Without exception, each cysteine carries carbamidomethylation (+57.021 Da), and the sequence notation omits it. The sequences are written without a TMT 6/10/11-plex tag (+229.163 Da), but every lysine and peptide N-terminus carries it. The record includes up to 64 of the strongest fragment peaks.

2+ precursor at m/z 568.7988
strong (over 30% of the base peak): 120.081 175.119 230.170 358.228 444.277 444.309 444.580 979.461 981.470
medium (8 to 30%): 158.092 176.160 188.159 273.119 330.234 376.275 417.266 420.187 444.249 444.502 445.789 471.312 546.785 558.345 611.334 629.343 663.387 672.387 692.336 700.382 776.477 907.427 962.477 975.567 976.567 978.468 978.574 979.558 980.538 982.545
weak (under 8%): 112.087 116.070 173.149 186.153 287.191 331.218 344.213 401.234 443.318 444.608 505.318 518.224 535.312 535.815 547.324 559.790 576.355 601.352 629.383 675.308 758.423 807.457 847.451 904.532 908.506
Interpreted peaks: 175.119 -> y1 +R, 692.336 -> y6, 287.191 -> b1 +G, 344.213 -> b2 +G, 629.343 -> b5 +TPS, 700.382 -> b6 +A, 847.451 -> b7 +F, 962.477 -> b8 +D, 158.092 -> y1-NH3, 273.119 -> y2-NH3, 420.187 -> y3-NH3, 675.308 -> y6-NH3, 611.334 -> b5-H2O, 417.266 -> a3, 601.352 -> a5, 672.387 -> a6, 559.790 -> precursor-H2O²⁺, 518.224 -> internal PSAFD, 112.087 -> R-NH3 immonium, 120.081 -> F immonium, 230.170 -> tag ion
Suggested sequence: GGTPSAFDR, 99%
Chemical formula: C46[13C]4H78N13[15N]O16
Error: +0.5 ppm
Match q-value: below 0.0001
Order not shown by the fragments: P4-S5

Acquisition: Sample source (organism): Rattus norvegicus. Experimental condition: strain: INS-1E; material: cell lysate; medium: Krebs-Ringer bicarbonate HEPES buffer; multiplexed conditions: high glucose 16.7 mM and low glucose 2.5 mM at 5, 30 and 60 min. The proteins underwent trypsin digestion. The data come from LTQ Orbitrap Elite.